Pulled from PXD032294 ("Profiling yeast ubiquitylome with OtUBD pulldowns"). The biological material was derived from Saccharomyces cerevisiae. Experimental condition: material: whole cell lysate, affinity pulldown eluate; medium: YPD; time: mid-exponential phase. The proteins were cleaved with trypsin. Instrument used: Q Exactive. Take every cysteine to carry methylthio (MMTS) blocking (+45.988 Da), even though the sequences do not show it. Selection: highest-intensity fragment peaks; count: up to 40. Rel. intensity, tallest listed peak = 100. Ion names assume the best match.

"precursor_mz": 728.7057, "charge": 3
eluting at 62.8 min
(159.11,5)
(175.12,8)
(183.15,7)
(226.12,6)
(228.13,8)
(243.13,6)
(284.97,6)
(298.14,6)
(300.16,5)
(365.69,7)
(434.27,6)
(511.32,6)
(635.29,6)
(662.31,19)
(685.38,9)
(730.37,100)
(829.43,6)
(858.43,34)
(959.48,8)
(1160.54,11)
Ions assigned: 226.12 int(PQ); 243.13 int(IE); 300.16 b3; 365.69 y6^2; 685.38 b6; 730.37 y6; 829.43 y7; 1160.54 y10
Proposed peptide: [Acetyl]-SGIKKEPIESDEVPQQETK
P(correct): 90%
Chemical formula: C93H154N24O36
Monoisotopic mass: 2183.0958 Da
Precursor mass error: -0.2 ppm
Matched intensity: 56%
Backbone bonds with an ion: 5 of 18
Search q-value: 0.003
Organism: Saccharomyces cerevisiae
Order not fixed by the main ion series: S1-I3, K4-E6, P7-E9, S10-E12, P14-K19